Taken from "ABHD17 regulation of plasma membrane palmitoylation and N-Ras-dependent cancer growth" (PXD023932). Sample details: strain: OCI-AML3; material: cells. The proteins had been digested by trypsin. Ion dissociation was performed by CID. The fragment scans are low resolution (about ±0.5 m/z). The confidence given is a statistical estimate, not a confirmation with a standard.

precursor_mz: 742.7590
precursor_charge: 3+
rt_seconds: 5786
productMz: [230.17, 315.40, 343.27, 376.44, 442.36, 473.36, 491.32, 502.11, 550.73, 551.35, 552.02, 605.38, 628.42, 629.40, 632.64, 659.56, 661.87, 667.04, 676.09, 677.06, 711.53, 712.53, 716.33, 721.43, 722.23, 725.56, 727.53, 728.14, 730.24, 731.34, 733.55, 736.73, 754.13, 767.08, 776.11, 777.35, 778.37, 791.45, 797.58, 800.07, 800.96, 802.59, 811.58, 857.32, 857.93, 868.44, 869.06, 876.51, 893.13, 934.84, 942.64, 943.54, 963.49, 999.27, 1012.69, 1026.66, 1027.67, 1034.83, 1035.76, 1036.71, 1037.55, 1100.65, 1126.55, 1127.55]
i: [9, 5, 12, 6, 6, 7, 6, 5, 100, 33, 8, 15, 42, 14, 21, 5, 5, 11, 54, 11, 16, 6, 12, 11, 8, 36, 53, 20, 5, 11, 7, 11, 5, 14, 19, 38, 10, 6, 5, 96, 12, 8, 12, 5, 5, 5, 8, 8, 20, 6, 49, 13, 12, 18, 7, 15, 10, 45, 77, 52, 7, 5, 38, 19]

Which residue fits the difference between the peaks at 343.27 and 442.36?
Spacing 99.09 -> valine (V), residue mass 99.07.

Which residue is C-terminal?
It is lysine (K).

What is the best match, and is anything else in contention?
[TMT6plex]-IVADK[TMT6plex]DYSVTANS[Formyl]K[TMT6plex]
Est. probability: 90%
Not ruled out: none

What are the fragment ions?
y2 491.32; y3 605.38; y5 777.35; y6 876.51; y7 963.49; y8 1126.55; y10^2+ 800.07; y11^2+ 857.32; y12^2+ 893.13; y13^2+ 942.64; b1 343.27; b2 442.36; b4 628.42; b6 1100.65; b6^2+ 550.73; b7^2+ 632.64; b8^2+ 676.09; b9^2+ 725.56; b10^2+ 776.11; b11^2+ 811.58; b12^2+ 868.44; b8-H2O^2+ 667.04; b9-H2O^2+ 716.33; b10-H2O^2+ 767.08; b11-H2O^2+ 802.59; precursor-H2O^3+ 736.73; b4 iso1 629.40; y5 iso1 778.37; y8 iso1 1127.55

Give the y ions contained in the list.
y2, y3, y5, y6, y7, y8, y10, y11, y12 and y13.